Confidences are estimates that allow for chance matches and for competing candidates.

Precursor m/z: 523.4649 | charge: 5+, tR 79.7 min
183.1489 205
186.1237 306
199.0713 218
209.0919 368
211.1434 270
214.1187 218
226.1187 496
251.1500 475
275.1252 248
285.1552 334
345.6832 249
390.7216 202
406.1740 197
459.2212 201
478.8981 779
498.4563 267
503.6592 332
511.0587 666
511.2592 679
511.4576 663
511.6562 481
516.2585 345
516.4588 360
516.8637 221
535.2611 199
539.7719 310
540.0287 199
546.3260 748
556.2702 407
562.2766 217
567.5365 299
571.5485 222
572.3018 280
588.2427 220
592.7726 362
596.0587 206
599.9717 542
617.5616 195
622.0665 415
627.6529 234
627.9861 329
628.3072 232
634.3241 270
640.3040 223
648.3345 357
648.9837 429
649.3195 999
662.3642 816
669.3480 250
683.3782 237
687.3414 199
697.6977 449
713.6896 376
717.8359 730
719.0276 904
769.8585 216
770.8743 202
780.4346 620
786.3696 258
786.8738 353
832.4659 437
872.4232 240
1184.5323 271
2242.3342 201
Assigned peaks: 546.3260 [y5], 683.3782 [y6 +H], 780.4346 [y7 +P], 390.7216 [y7^2+], 535.2611 [y9^2+ +EC[+57.0215]], 1184.5323 [y10 +D], 592.7726 [y10^2+], 649.3195 [y11^2+ +L], 717.8359 [y12^2+ +H], 478.8981 [y12^3+], 786.3696 [y13^2+ +H], 562.2766 [y14^3+ +I], 599.9717 [y15^3+ +I], 648.9837 [y16^3+ +M[+15.9949]], 719.0276 [y18^3+ +PL], 459.2212 [b4], 556.2702 [b5 +P], 669.3480 [b6 +L], 640.3040 [y11-H2O^2+], 199.0713 [b2-H2O], 634.3241 [internal PHSQAL], 786.8738 [y13^2+ iso1]
Best hit: [+27.9949]-TSNKPLM[+15.9949]IIHHLDEC[+57.0215]PHSQALK
Estimated probability: 75%
Could also be: TS[+27.9949]NKPLM[+15.9949]IIHHLDEC[+57.0215]PHSQALK (confidence 5%); T[+27.9949]SNKPLM[+15.9949]IIHHLDEC[+57.0215]PHSQALK (confidence 5%)
Same sequence; the site is what is uncertain.

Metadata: The sample was prepared from Homo sapiens. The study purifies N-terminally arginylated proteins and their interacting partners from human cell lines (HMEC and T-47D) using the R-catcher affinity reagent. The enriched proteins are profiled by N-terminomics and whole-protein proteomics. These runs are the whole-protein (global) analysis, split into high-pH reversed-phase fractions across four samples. Sample details: material: cell line lysate, R-catcher-enriched proteins; treatment: R-catcher pull-down (N-terminal arginylation binder); extract: whole-protein tryptic digest, high-pH RPLC fractionated; fraction: high-pH fraction 10. For digestion, trypsin was used. Acquisition: HCD on Q Exactive.